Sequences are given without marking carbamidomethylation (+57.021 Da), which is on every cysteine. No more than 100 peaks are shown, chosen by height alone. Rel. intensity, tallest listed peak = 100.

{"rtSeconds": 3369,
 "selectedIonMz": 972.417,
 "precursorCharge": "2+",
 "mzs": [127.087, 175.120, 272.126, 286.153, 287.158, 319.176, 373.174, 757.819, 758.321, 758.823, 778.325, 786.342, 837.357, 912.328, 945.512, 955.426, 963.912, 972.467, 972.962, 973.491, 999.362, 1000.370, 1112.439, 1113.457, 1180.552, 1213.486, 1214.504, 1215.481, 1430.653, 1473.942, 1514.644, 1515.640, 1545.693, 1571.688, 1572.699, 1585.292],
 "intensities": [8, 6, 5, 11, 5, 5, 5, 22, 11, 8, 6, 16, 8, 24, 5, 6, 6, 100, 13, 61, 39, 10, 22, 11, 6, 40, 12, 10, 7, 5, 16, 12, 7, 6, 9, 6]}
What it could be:
#1 DGVTGPGFTLSGSCCQ[+0.9840]GSR - good
Molecular formula: C77H122N24O31S2
Calculated monoisotopic mass: 1942.8149 Da
Share of listed intensity explained: 48%
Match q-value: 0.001
Taxon: Homo sapiens
Precursor neutral mass: 1942.819 Da
Peak assignments:
m/z 175.120: y1
m/z 319.176: y3
m/z 912.328: y8
m/z 999.362: y9
m/z 1112.439: y10
m/z 1213.486: y11
m/z 1514.644: y14
m/z 757.819: y14^2+
m/z 1571.688: y15
m/z 786.342: y15^2+
m/z 272.126: b3
m/z 373.174: b4
m/z 963.912: prec-NH3^2+
m/z 758.321: y14^2+ iso1
m/z 758.823: y14^2+ iso2
m/z 1000.370: y9 iso1
m/z 1515.640: y14 iso1
m/z 1572.699: y15 iso1

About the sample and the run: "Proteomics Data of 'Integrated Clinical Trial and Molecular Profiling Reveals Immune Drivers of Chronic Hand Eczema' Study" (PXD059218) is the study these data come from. Taxon: Homo sapiens. 4-mm lesional hand skin biopsies (or serum); trypsin digestion; label-free shotgun LC-MS/MS on an Orbitrap Exploris 480. Proteins were proteolysed with trypsin. Recorded with HCD fragmentation (instrument: Orbitrap Exploris 480).